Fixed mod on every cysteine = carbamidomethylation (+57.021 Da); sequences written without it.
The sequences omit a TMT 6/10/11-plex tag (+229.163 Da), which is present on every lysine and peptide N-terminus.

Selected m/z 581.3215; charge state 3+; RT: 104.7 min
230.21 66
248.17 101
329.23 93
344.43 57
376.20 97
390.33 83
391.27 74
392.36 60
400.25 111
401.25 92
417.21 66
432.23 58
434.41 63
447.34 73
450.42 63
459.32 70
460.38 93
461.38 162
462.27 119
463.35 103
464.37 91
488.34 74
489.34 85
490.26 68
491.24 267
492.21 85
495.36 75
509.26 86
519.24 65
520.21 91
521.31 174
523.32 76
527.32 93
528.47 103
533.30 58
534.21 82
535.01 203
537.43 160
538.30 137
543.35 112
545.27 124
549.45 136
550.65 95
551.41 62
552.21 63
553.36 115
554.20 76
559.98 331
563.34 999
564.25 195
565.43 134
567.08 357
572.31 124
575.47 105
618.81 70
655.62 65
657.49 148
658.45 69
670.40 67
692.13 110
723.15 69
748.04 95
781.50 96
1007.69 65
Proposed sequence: VMPEPSAGSAQGLLR (90%)
Mods: only the fixed ones | Elemental formula: C72[13C]4H129N20[15N]O23S | Monoisotopic mass: 1740.9395 Da | Explained intensity: 9% | Bonds covered: 3 of 14 | Protein match: Transcriptional repressor p66 alpha (Gatad2a, Q8CHY6) | Order not fixed by the main ion series: P3-S9, A10-R15
Fragment annotation: b1 = 329.23, a2 = 432.23, b2 = 460.38, b9^2 = 543.35, precursor-H2O^3 = 575.47, y6 = 657.49, y6 isotope = 658.45

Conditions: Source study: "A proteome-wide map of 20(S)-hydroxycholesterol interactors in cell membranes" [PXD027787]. Material from Mus musculus was analysed. Sample details: strain: NIH3T3; material: cell lysate; extract: biotinylated 20(S)-hydroxycholesterol probe pulldown; method: TMT10plex labelling, real-time search. Digestion protease: trypsin. Note that fragmentation was by CID. Fragment masses are of low resolution, good to about 0.5 m/z.